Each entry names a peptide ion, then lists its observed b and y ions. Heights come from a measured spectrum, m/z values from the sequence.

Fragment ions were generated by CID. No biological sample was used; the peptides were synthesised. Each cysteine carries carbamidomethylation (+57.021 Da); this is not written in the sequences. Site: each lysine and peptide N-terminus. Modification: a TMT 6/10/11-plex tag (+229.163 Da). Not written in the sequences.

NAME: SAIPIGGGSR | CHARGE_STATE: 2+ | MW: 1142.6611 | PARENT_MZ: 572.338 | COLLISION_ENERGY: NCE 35
n | Ion m/z | I(rel) | assignment
1 | 175.119 | 40 | y1
2 | 317.202 | 160 | b1
3 | 376.194 | 30 | y4
4 | 388.239 | 619 | b2
5 | 433.215 | 70 | y5
6 | 501.323 | 939 | b3
7 | 546.299 | 40 | y6
8 | 598.376 | 50 | b4
9 | 643.352 | 999 | y7
10 | 711.460 | 210 | b5
11 | 756.436 | 170 | y8
12 | 768.482 | 70 | b6
13 | 825.503 | 60 | b7
14 | 827.473 | 200 | y9
15 | 882.525 | 50 | b8
16 | 969.557 | 100 | b9
END

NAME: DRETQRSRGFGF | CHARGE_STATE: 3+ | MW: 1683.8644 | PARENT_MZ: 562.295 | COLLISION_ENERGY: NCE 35
n | Ion m/z | I(rel) | assignment
1 | 345.197 | 219 | b1
2 | 413.720 | 31 | y7^2
3 | 477.749 | 31 | y8^2
4 | 501.298 | 281 | b2
5 | 508.278 | 999 | b6^2
6 | 528.273 | 656 | y9^2
7 | 551.794 | 62 | b7^2
8 | 583.299 | 94 | y5
9 | 592.794 | 62 | y10^2
10 | 630.341 | 125 | b3
11 | 670.331 | 343 | y6
12 | 760.400 | 62 | b11^2
END

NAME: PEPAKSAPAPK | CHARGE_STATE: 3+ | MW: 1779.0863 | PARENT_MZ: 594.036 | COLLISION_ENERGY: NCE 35
n | Ion m/z | I(rel) | assignment
1 | 272.686 | 10 | y3^2
2 | 376.276 | 130 | y1
3 | 456.266 | 300 | b2
4 | 473.328 | 519 | y2
5 | 491.310 | 160 | b5^2
6 | 534.826 | 320 | b6^2
7 | 544.366 | 70 | y3
8 | 553.318 | 30 | b3
9 | 570.345 | 999 | b7^2
10 | 578.876 | 160 | y7^2
11 | 614.395 | 20 | y8^2
12 | 618.871 | 60 | b8^2
13 | 624.355 | 30 | b4
14 | 641.418 | 519 | y4
15 | 654.390 | 300 | b9^2
16 | 662.921 | 849 | y9^2
17 | 702.916 | 40 | b10^2
18 | 712.456 | 80 | y5
19 | 727.443 | 30 | y10^2
20 | 799.488 | 80 | y6
21 | 981.613 | 10 | b5
22 | 1139.682 | 20 | b7
23 | 1307.772 | 20 | b9
END